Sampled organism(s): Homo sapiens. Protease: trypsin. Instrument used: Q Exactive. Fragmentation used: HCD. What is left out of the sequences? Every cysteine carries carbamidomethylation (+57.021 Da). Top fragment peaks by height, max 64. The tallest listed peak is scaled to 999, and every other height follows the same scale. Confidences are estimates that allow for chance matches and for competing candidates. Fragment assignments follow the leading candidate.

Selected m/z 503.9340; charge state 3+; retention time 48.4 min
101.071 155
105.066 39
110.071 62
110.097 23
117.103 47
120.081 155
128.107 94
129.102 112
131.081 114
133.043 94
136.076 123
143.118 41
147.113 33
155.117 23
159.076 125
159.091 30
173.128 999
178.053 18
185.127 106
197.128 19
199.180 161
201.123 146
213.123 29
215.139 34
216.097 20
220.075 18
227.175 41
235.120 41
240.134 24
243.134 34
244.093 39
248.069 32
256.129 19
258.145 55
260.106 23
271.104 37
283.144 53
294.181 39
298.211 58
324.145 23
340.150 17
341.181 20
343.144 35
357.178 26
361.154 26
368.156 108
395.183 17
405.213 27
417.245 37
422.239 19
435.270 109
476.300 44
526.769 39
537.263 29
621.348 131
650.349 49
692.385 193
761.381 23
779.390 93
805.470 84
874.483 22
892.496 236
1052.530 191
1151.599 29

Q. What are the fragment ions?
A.
* 110.071 = H immonium
* 131.081 = int(SA-CO)
* 133.043 = C(cam) immonium
* 159.076 = int(SA)
* 159.091 = W immonium
* 173.128 = a2
* 185.127 = y1
* 201.123 = b2
* 220.075 = int(CS-CO)
* 240.134 = int(VSA-H2O)
* 248.069 = int(CS)
* 258.145 = int(VSA)
* 260.106 = int(VC)
* 298.211 = y2
* 324.145 = int(WH)
* 341.181 = b4-H2O
* 343.144 = int(CSL-H2O)
* 361.154 = int(CSL)
* 395.183 = int(AWH)
* 435.270 = y3
* 526.769 = y8++
* 621.348 = y4
* 692.385 = y5
* 805.470 = y6
* 874.483 = y7-H2O
* 892.496 = y7
* 1052.530 = y8
* 1151.599 = y9

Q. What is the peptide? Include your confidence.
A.
- TVSAVCSLAWHIR[Label:13C(6)15N(4)] - 99%

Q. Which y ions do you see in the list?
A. y1, y2, y3, y4, y5, y6, y7, y8 and y9.